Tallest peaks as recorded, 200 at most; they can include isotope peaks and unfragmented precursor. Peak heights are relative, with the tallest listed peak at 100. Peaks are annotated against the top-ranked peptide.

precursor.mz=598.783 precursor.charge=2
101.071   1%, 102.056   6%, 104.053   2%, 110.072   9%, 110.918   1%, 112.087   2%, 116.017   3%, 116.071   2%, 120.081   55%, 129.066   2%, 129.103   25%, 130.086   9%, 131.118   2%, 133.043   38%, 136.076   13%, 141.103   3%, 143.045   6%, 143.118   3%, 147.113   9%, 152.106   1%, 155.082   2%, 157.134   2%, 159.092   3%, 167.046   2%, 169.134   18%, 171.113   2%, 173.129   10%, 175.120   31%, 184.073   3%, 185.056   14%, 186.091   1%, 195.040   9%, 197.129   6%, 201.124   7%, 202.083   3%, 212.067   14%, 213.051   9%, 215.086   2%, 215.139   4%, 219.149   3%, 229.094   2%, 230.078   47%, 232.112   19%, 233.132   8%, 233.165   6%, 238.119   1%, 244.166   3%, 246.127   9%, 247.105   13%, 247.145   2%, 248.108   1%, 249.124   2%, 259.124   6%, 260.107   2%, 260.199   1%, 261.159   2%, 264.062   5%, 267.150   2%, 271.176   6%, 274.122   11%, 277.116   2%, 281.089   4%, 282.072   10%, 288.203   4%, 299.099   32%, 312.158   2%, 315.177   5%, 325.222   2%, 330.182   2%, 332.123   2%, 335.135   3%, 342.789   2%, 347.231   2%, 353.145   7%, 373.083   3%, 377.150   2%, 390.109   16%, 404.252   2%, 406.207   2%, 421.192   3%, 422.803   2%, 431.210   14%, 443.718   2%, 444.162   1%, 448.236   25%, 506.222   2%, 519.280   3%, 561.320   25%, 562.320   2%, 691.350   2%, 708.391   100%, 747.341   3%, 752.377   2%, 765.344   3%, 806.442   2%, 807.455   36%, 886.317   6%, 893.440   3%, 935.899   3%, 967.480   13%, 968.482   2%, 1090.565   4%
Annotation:
y1 +R	175.120
y2 +L	288.203
y3 +C(+57.02)	448.236
y4 +I	561.320
y5 +F	708.391
y6 +V	807.455
y7 +C(+57.02)	967.480
b2 +DN	230.078
b3 +C(+57.02)	390.109
y2-NH3	271.176
y3-NH3	431.210
b2-H2O	212.067
b2-NH3	213.051
b3-NH3	373.083
a2	202.083
int VF-CO	219.149
int C(+57.02)V-CO	232.112
int FI-CO	233.165
int IC(+57.02)-CO	246.127
int VF	247.145
int C(+57.02)V	260.107
int FI	261.159
int IC(+57.02)	274.122
int FIC(+57.02)	421.192
imm. R-NH3	112.087
imm. F	120.081
imm. C(cam)	133.043
y4 M+1	562.320
y7 M+1	968.482
Peptide call: DNC(+57.02)VFIC(+57.02)LR [confident]
Chemical formula: C50H81N15O15S2
Monoisotopic mass: 1195.5478 Da
Intensity explained: 59%
Protein: Arginine repressor (argR, A0AA87TF31)
Precursor neutral mass: 1195.551 Da

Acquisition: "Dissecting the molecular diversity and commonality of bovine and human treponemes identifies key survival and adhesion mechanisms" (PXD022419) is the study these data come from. Recorded for this sample: material: cell pellet. The peptides result from digestion with trypsin. Acquisition was done on Q Exactive.